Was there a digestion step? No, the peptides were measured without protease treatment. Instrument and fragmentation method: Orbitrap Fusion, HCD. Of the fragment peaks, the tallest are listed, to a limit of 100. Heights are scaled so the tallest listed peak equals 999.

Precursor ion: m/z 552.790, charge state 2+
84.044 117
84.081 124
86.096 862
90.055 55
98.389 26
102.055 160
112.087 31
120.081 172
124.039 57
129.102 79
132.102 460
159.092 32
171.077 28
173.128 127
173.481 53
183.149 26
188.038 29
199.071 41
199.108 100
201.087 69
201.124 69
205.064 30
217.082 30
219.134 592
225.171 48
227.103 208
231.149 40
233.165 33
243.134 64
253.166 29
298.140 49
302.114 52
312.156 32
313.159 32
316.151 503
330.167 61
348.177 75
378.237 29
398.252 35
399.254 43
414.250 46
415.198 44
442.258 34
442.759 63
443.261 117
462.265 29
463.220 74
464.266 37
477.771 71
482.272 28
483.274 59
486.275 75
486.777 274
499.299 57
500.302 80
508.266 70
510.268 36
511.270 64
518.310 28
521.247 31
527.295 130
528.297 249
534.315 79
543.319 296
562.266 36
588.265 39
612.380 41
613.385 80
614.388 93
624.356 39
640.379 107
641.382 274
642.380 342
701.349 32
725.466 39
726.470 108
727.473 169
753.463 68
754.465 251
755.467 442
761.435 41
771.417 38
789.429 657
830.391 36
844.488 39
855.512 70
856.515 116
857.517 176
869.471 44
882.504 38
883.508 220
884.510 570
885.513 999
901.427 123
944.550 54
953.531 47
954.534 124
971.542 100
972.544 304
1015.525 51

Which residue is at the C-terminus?
Alanine [A].

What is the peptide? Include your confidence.
KVWDLFPEA (very likely, 95%)

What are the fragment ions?
84.044 immonium E-H2O | 84.081 immonium K-NH3 | 86.096 immonium L/I | 90.055 y1 | 102.055 immonium E | 120.081 immonium F | 159.092 immonium W | 201.087 y2-H2O | 298.140 y3-H2O | 316.151 y3 | 414.250 b3 | 415.198 internal WDL | 463.220 y4 | 508.266 b8++ | 511.270 b4-H2O | 562.266 internal WDLF | 624.356 b5-H2O | 761.435 a6 | 771.417 b6-H2O | 789.429 b6 | 1015.525 b8

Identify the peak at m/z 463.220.
Ion y4 is the peak at m/z 463.220: the last 4 residues (FPEA), charge 1+.

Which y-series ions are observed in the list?
y1, y3 and y4.

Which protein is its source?
Eukaryotic translation initiation factor 3 subunit C-like protein (EIF3CL, B5ME19), residues 765 to 773; number of other genes with the same peptide: 1.